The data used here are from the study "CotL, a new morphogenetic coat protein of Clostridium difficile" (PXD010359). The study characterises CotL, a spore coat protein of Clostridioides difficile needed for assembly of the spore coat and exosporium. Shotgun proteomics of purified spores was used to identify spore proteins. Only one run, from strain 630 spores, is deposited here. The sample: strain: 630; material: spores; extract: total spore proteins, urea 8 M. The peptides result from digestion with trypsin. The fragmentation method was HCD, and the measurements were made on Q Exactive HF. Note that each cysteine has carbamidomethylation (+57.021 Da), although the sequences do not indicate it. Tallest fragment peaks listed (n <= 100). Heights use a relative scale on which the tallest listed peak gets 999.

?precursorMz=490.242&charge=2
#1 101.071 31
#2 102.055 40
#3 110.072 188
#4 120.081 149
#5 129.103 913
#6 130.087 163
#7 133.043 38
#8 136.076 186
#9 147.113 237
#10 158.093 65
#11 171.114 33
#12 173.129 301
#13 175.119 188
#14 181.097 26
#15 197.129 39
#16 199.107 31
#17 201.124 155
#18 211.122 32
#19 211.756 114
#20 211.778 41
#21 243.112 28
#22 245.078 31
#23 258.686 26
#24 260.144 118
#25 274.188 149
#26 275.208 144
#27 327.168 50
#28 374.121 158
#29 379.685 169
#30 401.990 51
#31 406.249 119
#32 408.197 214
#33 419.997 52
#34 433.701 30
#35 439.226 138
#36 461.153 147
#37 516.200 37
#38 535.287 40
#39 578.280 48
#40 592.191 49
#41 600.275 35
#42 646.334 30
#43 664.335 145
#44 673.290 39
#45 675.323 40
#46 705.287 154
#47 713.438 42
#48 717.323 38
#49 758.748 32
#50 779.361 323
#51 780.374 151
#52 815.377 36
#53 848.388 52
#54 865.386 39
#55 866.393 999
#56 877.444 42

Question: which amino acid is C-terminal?
Lysine, K.

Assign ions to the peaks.
147.113 -> y1 | 275.208 -> y2 | 406.249 -> y3 | 535.287 -> y4 | 664.335 -> y5 | 779.361 -> y6 | 866.393 -> y7 | 433.701 -> y7++ | 201.124 -> b2 | 129.103 -> y1-H2O | 130.087 -> y1-NH3 | 848.388 -> y7-H2O | 173.129 -> a2 | 245.078 -> internal-DE | 260.144 -> internal-MK | 374.121 -> internal-DEE | 461.153 -> internal-SDEE | 102.055 -> imm E

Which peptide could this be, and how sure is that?
1. ISDEEMKK (confident, 99%)

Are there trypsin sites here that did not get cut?
Count: 1. Location: after K7.

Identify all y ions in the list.
y1, y2, y3, y4, y5, y6 and y7.